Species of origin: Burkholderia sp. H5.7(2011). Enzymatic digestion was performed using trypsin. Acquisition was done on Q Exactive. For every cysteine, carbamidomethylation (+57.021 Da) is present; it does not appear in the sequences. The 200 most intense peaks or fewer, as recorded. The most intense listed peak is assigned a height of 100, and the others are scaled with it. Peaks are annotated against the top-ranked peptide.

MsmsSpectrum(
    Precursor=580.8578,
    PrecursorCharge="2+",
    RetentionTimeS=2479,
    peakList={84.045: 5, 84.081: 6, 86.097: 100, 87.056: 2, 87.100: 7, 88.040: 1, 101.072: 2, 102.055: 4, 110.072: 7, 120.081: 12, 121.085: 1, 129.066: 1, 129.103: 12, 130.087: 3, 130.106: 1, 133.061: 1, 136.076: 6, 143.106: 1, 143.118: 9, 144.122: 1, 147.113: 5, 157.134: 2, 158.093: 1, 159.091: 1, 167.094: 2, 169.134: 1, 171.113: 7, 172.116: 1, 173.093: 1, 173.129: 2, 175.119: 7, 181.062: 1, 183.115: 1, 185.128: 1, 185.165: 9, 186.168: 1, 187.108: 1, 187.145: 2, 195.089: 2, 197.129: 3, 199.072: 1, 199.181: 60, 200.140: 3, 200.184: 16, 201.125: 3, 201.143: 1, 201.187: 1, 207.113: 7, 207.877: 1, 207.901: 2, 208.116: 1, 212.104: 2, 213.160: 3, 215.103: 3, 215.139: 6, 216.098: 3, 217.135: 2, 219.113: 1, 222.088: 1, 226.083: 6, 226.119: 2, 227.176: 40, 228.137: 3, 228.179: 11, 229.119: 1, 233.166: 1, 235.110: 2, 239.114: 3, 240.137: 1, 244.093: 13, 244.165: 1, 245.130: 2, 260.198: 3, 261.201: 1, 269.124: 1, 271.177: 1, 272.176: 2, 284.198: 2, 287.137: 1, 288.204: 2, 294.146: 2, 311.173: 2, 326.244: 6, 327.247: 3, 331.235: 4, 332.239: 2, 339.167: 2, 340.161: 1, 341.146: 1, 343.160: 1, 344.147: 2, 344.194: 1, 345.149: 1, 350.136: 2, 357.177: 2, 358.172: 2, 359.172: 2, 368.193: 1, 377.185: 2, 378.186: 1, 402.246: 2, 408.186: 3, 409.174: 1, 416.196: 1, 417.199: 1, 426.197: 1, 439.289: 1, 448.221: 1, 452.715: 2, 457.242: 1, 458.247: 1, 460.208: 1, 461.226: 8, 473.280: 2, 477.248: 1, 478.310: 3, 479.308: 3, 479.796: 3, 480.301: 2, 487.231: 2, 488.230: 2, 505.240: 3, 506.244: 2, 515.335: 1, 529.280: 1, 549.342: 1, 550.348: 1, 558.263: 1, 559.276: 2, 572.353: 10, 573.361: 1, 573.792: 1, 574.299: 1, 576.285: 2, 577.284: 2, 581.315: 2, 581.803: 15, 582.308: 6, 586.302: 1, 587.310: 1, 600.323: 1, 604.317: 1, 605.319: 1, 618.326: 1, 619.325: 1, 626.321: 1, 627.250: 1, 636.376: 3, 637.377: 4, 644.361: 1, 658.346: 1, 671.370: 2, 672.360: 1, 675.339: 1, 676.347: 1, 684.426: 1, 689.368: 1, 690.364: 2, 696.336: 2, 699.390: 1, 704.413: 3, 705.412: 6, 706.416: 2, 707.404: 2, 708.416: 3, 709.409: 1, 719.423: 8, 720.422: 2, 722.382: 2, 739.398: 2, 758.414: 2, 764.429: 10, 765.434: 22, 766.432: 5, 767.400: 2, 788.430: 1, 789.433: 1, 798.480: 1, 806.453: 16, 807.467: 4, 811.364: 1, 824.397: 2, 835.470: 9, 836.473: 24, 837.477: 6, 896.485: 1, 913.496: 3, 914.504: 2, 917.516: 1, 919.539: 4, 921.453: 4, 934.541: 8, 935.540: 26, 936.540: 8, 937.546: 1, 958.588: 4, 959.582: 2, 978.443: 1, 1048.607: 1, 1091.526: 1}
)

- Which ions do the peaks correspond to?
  [(84.081, "imm K-NH3"), (86.097, "imm L/I"), (87.100, "imm L/I 13C"), (101.072, "AG-CO internal"), (120.081, "imm F"), (121.085, "imm F 13C"), (129.066, "AG internal"), (129.103, "y1-H2O"), (130.087, "y1-NH3"), (130.106, "y1-H2O 13C"), (143.118, "VA-CO internal"), (144.122, "VA-CO internal 13C"), (147.113, "y1"), (157.134, "AL-CO internal"), (171.113, "VA internal"), (172.116, "VA internal 13C"), (185.128, "AL internal"), (185.165, "IV-CO internal"), (186.168, "IV-CO internal 13C"), (199.181, "a2"), (200.184, "a2 13C"), (201.187, "a2 13C2"), (213.160, "IV internal"), (216.098, "GAS internal"), (219.113, "AF internal"), (227.176, "b2"), (228.137, "VAG internal"), (228.179, "b2 13C"), (260.198, "y2"), (261.201, "y2 13C"), (284.198, "IVA internal"), (287.137, "AGAS internal"), (326.244, "b3"), (331.235, "y3"), (332.239, "y3 13C"), (377.185, "ASAF internal"), (378.186, "ASAF internal 13C"), (478.310, "y4"), (549.342, "y5"), (572.353, "precursor-NH3++"), (636.376, "y6"), (707.404, "y7"), (764.429, "y8"), (835.470, "y9"), (917.516, "y10-NH3"), (934.541, "y10")]

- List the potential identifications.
  LIVAGASAFALK [0.99]

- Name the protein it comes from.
  Serine hydroxymethyltransferase (DF015_34260, A0AB74CYG0, Burkholderia ubonensis), residues 96 to 107; number of other genes with the same peptide: 2.